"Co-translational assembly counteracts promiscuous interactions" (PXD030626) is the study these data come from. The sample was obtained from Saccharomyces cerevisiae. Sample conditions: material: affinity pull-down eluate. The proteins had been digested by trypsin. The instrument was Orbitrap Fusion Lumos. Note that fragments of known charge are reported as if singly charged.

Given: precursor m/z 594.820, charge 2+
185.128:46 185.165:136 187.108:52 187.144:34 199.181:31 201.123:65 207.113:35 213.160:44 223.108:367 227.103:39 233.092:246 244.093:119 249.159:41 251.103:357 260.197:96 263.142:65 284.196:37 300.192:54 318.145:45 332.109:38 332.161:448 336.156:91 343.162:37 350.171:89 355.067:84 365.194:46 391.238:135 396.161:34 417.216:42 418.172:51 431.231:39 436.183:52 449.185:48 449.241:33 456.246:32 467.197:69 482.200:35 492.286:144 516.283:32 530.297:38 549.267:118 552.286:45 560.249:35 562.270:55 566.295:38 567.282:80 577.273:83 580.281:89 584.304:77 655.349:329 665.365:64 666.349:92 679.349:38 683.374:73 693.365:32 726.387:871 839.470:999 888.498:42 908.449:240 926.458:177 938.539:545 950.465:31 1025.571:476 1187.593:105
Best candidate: YSVLAYTMIK
Certainty: confident
Matched intensity: 70%
Cleavages seen: 8 of 9
Taxon: Saccharomyces cerevisiae
Observed mass: 1187.625 Da
Order not shown by the fragments: I9-K10
Interpreted peaks: {"int(LA)": 185.128, "int(VL-CO)": 185.165, "int(SV)": 187.108, "int(VL)": 213.160, "a_2": 223.108, "b_2-H2O": 233.092, "b_2": 251.103, "y_2": 260.197, "int(VLA)": 284.196, "int(SVL)": 300.192, "int(AYT-H2O)": 318.145, "b_3-H2O": 332.161, "int(AYT)": 336.156, "b_3": 350.171, "y_3": 391.238, "int(YTM)": 396.161, "int(LAYT)": 449.241, "int(AYTM)": 467.197, "y_4": 492.286, "b_5-H2O": 516.283, "y_5": 655.349, "b_6-H2O": 679.349, "y_6": 726.387, "y_7": 839.470, "y_8": 938.539, "y_9": 1025.571}